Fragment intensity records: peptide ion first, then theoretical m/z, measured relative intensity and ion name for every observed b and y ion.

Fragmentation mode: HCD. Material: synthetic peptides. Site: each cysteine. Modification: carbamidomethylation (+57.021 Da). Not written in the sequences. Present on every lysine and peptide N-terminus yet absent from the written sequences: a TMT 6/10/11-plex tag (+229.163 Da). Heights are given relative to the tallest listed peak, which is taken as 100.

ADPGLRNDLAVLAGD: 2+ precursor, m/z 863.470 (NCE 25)
191.066	1	y2
262.103	2	y3
301.207	3	b1
375.187	3	y4
416.234	100	b2
474.256	1	y5
534.785	13	b8^2+
591.327	2	b9^2+
626.846	4	b10^2+
658.377	2	y7
676.380	18	b11^2+
732.922	36	b12^2+
768.441	43	b13^2+
796.952	19	b14^2+
1068.564	2	b8
1252.685	2	b10
1310.706	56	y13
1351.753	2	b11
1425.733	1	y14

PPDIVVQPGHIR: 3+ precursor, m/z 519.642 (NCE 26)
175.119	16	y1
288.203	3	y2
290.172	28	y5^2+
354.201	2	y6^2+
403.735	7	y7^2+
425.262	3	y3
453.269	2	y8^2+
482.283	6	y4
509.811	11	y9^2+
539.303	20	b3
579.336	100	y5
635.361	2	b10^2+
652.387	43	b4
691.903	7	b11^2+
707.395	21	y6
751.455	46	b5
806.463	11	y7
850.524	11	b6
905.532	1	y8
978.582	5	b7

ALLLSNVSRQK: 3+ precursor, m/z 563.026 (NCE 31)
301.207	71	b1
376.276	86	y1
414.291	57	b2
423.772	14	y5^2+
504.334	86	y2
524.309	29	y7^2+
527.375	86	b3
580.851	43	y8^2+
592.372	57	b9^2+
637.393	57	y9^2+
640.460	57	b4
656.401	29	b10^2+
693.935	100	y10^2+
727.492	29	b5
841.534	71	b6
940.603	14	b7

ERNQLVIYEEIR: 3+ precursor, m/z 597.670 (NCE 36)
175.119	66	y1
258.161	7	b2^2+
288.203	100	y2
315.182	19	b3^2+
379.211	26	b4^2+
417.246	14	y3
435.753	29	b5^2+
485.288	47	b6^2+
541.830	47	b7^2+
546.288	11	y4
623.361	31	b8^2+
629.357	6	b3
687.883	58	b9^2+
709.352	38	y5
716.899	4	y11^2+
752.404	71	b10^2+
808.946	4	b11^2+
822.436	53	y6
870.500	8	b5
921.504	35	y7
969.568	12	b6
1034.588	12	y8
1082.652	9	b7
1162.647	7	y9

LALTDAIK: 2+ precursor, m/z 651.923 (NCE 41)
343.254	94	b1
376.276	94	y1
414.291	100	b2
489.360	30	y2
527.375	44	b3
560.397	86	y3
628.423	16	b4
675.424	23	y4
743.450	99	b5
776.472	29	y5
814.487	41	b6
889.556	17	y6
927.571	13	b7
960.593	22	y7